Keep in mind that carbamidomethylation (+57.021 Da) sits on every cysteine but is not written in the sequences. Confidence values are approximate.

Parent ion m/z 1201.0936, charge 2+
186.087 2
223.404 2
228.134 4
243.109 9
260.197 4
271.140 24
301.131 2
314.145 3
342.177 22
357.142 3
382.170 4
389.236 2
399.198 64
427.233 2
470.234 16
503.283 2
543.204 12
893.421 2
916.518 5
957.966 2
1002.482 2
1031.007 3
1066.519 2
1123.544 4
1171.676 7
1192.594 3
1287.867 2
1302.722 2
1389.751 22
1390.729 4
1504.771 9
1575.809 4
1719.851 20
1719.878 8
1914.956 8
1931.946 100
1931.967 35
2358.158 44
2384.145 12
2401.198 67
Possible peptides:
1) (carb)-LNAGAPDGSADSMAALRSGLNELK, 90%
Monoisotopic mass: 2400.1703 Da
Mass error: +1.0 ppm
Matched intensity: 62%
Cleavages seen: 15 of 23
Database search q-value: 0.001
Protein: Uncharacterized protein (NVIE_014250, A0A060HK41)
Order not fixed by the main ion series: L1-N2, P6-D7, G8-S9, A14-L16, R17-G19, L23-K24
Assignments: 260.20 is y2, 389.24 is y3, 503.28 is y4, 916.52 is y8, 1171.68 is y11, 1302.72 is y12, 1389.75 is y13, 1504.77 is y14, 1575.81 is y15, 1719.88 is y17, 1931.95 is y19, 271.14 is b2, 342.18 is b3, 399.20 is b4, 470.23 is b5, 893.42 is b19 2+, 957.97 is y19-NH3 2+, 382.17 is b4-NH3, 1192.59 is parent-NH3 2+, 186.09 is NA internal, 228.13 is LN internal, 243.11 is NAG internal, 314.15 is NAGA internal, 357.14 is PDGS internal, 543.20 is PDGSAD internal

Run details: Source species: Nitrososphaera viennensis EN76. Conditions of this sample: strain: EN76; material: cells; treatment: copper limitation (TETA chelator); time: 13 days; extract: TRIzol protein extract. Proteins were cut into peptides with trypsin. Instrument = Q Exactive Plus. Charge deconvolution was applied to those fragments whose charge was readable.